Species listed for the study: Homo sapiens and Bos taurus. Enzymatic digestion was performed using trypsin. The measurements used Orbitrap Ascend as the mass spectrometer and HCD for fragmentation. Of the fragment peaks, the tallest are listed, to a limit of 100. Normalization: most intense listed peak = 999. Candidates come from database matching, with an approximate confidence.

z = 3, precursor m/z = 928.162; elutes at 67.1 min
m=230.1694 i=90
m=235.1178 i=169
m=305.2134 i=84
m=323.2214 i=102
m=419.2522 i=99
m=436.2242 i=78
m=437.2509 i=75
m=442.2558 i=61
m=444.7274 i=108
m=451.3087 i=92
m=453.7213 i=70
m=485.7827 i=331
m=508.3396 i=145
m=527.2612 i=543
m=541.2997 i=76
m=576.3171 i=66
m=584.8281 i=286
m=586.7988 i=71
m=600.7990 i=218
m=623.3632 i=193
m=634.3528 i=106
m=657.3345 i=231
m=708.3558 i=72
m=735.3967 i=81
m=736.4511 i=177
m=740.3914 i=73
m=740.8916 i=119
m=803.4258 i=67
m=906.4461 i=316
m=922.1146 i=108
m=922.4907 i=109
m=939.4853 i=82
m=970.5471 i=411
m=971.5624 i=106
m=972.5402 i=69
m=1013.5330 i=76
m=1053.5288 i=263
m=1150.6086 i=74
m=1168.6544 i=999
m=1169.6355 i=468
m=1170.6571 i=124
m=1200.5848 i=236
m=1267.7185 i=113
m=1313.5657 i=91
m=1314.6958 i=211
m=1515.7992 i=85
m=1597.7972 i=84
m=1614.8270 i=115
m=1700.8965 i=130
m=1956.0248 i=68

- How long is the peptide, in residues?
  Its length is 20 residues.

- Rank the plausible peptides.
  [+304.2071]-NTNGSQFFITTVPTPHLDGK[+304.2071] - 0.99

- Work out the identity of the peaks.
  int PH: 235.1178
whole tag: 305.2134
b1: 419.2522
y5 2+: 437.2509
y1: 451.3087
y6 2+: 485.7827
y2: 508.3396
y8-NH3 2+: 576.3171
y8 2+: 584.8281
y3: 623.3632
b3: 634.3528
y11 2+: 735.3967
y4: 736.4511
b6: 906.4461
precursor-NH3 3+: 922.4907
y6: 970.5471
b7: 1053.5288
y8: 1168.6544
b8: 1200.5848
y9: 1267.7185
b11: 1515.7992
b12-NH3: 1597.7972
b12: 1614.8270

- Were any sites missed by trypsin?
  Missed cleavages: none.

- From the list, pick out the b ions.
  b1, b3, b6, b7, b8, b11 and b12.

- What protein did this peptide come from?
  Peptidyl-prolyl cis-trans isomerase D (PPID, Q08752, Homo sapiens), residues 126 to 145 (other genes whose proteins hold it: 1).

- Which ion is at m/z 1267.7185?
  m/z 1267.7185 corresponds to y9, i.e. the last 9 residues (VPTPHLDGK), charge 1+.